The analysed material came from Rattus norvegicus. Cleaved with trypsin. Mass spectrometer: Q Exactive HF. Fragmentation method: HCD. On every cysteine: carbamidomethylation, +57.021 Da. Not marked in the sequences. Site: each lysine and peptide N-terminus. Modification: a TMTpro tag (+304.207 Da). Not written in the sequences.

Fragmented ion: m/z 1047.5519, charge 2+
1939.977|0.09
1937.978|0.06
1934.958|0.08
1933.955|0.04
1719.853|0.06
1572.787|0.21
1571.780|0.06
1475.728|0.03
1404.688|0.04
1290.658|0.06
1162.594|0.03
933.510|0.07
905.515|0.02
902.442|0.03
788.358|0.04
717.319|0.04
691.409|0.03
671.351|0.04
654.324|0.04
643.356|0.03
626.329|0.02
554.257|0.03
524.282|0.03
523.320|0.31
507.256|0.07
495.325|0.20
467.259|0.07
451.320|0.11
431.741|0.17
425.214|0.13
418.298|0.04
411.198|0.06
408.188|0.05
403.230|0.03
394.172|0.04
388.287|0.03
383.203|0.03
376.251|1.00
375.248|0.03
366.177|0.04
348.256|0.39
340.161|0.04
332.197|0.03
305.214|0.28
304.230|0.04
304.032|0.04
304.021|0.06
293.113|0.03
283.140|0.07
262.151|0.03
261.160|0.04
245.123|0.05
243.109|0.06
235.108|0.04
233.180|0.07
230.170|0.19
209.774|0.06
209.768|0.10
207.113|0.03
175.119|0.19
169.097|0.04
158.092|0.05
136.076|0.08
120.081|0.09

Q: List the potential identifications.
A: AFPANGALFLAYEYSR
Confidence: secure

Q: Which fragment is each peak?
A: Imm-F = 120.081, Imm-Y = 136.076, y1-NH3 = 158.092, internal-PA = 169.097, y1 = 175.119, internal-AY-CO = 207.113, internal-AY = 235.108, internal-ANG = 243.109, y2-NH3 = 245.123, internal-LF = 261.160, y2 = 262.151, internal-PAN = 283.140, internal-YE = 293.113, cleaved tag = 305.214, internal-ALF = 332.197, internal-PANG = 340.161, a1 = 348.256, b1 = 376.251, y3-NH3 = 408.188, internal-PANGA = 411.198, y3 = 425.214, a2 = 495.325, b2 = 523.320, internal-PANGAL = 524.282, y4 = 554.257, b4 = 691.409, y5 = 717.319, y6 = 788.358, a7 = 905.515, b7 = 933.510, y14 = 1571.780

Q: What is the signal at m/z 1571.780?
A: The peak at m/z 1571.780 is y14: the last 14 residues (PANGALFLAYEYSR), charge 1+.

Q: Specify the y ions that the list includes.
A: y1, y2, y3, y4, y5, y6 and y14.

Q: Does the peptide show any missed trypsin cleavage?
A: No missed cleavages.